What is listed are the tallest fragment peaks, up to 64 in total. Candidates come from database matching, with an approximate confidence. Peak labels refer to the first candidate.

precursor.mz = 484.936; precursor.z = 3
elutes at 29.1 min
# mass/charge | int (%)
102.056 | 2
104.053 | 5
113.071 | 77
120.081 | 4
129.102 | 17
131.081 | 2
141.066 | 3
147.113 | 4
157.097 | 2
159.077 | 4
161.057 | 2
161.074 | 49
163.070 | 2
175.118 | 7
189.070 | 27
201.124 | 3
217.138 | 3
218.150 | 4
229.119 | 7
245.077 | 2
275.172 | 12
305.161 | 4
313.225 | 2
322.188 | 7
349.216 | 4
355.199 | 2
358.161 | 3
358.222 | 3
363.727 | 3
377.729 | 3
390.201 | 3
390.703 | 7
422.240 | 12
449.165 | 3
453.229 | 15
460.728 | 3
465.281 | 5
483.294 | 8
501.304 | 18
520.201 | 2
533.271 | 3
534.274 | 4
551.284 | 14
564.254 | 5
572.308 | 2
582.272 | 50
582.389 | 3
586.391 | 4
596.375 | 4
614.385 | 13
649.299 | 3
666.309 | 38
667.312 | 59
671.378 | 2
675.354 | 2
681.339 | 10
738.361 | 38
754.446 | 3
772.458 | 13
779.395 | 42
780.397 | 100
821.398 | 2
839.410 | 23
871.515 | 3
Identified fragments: 175.12 y1 +R, 322.19 y2 +F, 453.23 y3 +M, 582.27 y4 +E, 681.34 y5 +V, 738.36 y6 +G, 839.41 y7 +T, 313.23 b3 +KLA, 501.30 b5 +ST, 614.39 b6 +I, 358.22 b7++ +T, 772.46 b8 +G, 305.16 y2-NH3, 821.40 y7-H2O, 483.29 b5-H2O, 596.38 b6-H2O, 349.22 b7-H2O++, 754.45 b8-H2O, 377.73 b8-H2O++, 586.39 a6, 102.06 imm E, 104.05 imm M, 120.08 imm F
Assignment: KLASTITGVEMFR (high)
Calculated monoisotopic mass: 1451.7806 Da | Organism: Cellulophaga lytica | Measured neutral mass: 1451.786 Da | Residues the ladder does not order: K1-A3, S4-T5

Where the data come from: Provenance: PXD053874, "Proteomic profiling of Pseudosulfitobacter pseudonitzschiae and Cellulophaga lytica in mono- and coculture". The study's record names Cellulophaga lytica and Pseudosulfitobacter pseudonitzschiae. Sample conditions: material: cells from agar colonies; medium: RMAR agar (1.2% agar). The peptides result from digestion with trypsin. Acquisition: HCD on Orbitrap Exploris 480.